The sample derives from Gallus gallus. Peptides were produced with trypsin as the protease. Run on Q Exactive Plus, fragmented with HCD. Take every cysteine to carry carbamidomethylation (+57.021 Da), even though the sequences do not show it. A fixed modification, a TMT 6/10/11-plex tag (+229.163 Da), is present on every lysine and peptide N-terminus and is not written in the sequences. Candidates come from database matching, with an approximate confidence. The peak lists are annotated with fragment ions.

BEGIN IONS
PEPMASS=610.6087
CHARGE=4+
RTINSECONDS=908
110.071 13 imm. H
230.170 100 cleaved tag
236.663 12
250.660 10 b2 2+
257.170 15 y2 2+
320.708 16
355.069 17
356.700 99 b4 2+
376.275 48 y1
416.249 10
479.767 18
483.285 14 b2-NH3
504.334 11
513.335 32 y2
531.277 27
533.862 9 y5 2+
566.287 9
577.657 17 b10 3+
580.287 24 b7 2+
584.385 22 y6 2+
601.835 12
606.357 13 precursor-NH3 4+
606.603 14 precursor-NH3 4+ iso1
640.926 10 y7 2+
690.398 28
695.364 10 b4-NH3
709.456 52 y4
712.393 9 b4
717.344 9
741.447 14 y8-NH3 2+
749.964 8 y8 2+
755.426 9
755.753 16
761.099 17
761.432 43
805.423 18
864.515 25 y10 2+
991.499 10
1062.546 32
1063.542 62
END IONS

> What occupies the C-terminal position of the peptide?
It is lysine (K).

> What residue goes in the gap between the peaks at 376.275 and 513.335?
Delta = 137.060; match: histidine (H) (residue mass 137.059).

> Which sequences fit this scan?
RNPDTQW[Dioxidation]ITKPVHK [very likely, 90%]

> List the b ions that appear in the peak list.
b2, b4, b7 and b10.